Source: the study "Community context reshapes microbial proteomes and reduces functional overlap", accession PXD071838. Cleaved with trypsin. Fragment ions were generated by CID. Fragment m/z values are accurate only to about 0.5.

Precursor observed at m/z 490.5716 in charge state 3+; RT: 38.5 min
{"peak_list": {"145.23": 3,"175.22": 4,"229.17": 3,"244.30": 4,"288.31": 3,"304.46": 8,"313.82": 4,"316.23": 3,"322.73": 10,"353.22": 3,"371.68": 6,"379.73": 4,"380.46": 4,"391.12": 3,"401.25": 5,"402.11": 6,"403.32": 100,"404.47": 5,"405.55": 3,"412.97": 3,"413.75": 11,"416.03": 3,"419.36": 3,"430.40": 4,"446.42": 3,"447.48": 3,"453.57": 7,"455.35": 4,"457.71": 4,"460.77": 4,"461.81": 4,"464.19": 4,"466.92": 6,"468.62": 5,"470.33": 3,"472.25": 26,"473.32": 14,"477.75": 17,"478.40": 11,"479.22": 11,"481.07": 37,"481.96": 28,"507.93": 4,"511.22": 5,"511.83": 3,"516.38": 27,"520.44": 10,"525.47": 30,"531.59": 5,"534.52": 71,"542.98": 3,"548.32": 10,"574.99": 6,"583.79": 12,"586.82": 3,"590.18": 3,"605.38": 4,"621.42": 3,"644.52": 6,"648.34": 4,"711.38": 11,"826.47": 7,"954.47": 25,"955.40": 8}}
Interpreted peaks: y1 (175.22), y3 (403.32), y4 (516.38), y5 (644.52), y5++ (322.73), y6++ (380.46), y7++ (461.81), b4 (548.32), b5 (711.38), b6 (826.47), b6++ (413.75), b7 (954.47), b7++ (477.75), b8++ (534.52), b9++ (583.79), b10++ (648.34), b8-H2O++ (525.47), y3 iso1 (404.47), b7 iso1 (955.40)
Putative IDs:
1) YQQQYDQIVER - confident
Modifications: none | Monoisotopic mass: 1468.6947 Da | Precursor error: -1.1 ppm | Intensity explained: 56% | Backbone bonds with an ion: 7 of 10 | Protein match: Valine--tRNA ligase (valS, A0A1M5ZU27) | Taxon: Butyrivibrio fibrisolvens | Neutral mass: 1468.693 Da | Order taken from the database: Y1-Q4